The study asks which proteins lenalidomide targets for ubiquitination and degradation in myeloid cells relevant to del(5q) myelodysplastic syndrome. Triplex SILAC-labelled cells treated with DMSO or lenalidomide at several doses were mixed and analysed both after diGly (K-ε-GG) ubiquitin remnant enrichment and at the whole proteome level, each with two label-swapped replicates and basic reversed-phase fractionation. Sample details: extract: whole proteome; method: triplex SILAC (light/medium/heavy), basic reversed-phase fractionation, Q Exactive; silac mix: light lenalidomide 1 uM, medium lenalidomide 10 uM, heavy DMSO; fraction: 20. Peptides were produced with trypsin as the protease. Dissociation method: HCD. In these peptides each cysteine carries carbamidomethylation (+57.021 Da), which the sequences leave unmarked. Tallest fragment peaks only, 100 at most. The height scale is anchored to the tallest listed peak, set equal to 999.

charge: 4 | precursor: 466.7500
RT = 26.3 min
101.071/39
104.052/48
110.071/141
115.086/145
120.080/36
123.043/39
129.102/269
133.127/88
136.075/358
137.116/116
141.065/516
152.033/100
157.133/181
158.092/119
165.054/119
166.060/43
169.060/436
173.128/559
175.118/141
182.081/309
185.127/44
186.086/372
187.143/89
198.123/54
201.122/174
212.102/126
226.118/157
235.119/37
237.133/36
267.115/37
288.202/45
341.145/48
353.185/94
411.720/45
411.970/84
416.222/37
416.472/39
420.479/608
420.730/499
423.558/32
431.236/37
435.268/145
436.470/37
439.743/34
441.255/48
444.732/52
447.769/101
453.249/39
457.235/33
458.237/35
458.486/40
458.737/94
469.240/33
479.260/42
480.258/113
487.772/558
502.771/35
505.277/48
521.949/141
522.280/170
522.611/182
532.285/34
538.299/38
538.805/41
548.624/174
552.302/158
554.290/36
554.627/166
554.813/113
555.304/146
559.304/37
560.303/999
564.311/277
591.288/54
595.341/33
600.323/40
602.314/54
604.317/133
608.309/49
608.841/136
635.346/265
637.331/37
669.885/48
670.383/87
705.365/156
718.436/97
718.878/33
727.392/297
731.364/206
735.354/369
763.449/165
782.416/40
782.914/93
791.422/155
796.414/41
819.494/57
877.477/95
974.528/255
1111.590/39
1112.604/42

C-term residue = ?
R, that is, arginine.

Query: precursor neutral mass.
1862.971 Da, calculated as (m/z − 1.00728) × 4.

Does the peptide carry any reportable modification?
No modifications to list.

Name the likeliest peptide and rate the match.
ANPQDKVHPNKAEFIR, probability 99%

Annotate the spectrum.
y(1) at 175.118, y(2) at 288.202, y(3) at 435.268, y(4) at 564.311, y(5) at 635.346, y(6) at 763.449, y(7) at 877.477, y(8) at 974.528, y(8)^2 at 487.772, y(9) at 1111.590, y(11)^2 at 669.885, y(12)^2 at 727.392, y(13)^2 at 791.422, y(14)^3 at 560.303, y(14)^4 at 420.479, b(2) at 186.086, y(8)-NH3^2 at 479.260, y(12)-NH3^2 at 718.878, y(13)-H2O^2 at 782.416, y(13)-NH3^2 at 782.914, b(2)-NH3 at 169.060, a(2) at 158.092, internal PQD at 341.145, internal PQDK at 469.240, internal PQDKVH at 705.365, immonium Q at 101.071, immonium H at 110.071, immonium F at 120.080, y(14)^4 13C at 420.730